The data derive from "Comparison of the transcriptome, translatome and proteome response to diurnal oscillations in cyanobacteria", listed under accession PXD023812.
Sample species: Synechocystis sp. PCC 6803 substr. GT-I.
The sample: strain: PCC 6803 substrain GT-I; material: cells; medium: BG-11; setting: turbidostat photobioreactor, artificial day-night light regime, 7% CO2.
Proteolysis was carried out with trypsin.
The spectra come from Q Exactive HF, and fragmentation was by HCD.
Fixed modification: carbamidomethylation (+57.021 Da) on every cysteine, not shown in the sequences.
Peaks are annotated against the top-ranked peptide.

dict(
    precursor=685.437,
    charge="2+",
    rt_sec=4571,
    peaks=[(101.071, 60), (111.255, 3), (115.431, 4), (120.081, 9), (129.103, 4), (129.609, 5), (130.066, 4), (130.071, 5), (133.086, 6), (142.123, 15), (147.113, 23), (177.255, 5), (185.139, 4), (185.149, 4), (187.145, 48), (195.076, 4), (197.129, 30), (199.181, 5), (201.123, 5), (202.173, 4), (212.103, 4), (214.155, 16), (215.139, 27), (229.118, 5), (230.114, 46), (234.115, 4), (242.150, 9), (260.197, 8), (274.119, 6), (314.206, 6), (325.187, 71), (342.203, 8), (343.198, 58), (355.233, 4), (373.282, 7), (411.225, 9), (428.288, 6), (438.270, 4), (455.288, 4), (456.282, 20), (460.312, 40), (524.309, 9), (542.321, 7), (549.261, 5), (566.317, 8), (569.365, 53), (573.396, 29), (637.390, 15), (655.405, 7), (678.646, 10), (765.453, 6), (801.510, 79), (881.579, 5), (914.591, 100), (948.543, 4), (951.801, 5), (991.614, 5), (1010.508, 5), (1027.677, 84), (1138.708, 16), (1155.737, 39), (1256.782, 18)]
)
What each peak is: y1 147.113, y2 260.197, y3 373.282, y4 460.312, y5 573.396, y7 801.510, y8 914.591, y9 1027.677, y10 1155.737, y11 1256.782, b2 215.139, b3 343.198, b4 456.282, b5 569.365, y1-H2O 129.103, y10-NH3 1138.708, b2-H2O 197.129, b3-H2O 325.187, b4-H2O 438.270, a2 187.145, a4 428.288, int. LS 201.123, int. TQ-H2O 212.103, int. QL-CO 214.155, int. ID 229.118, int. TQ 230.114, int. QL 242.150, int. LLS 314.206, int. LID 342.203, int. QLI 355.233, int. LIDL 455.288, Imm-Q 101.071
Candidate peptides: {"ITQLIDLLSLLK": 0.99}
Modified residues: none | Formula: C64H116N14O18 | Bonds covered: 10 of 11 | Residues the ladder does not order: D6-L7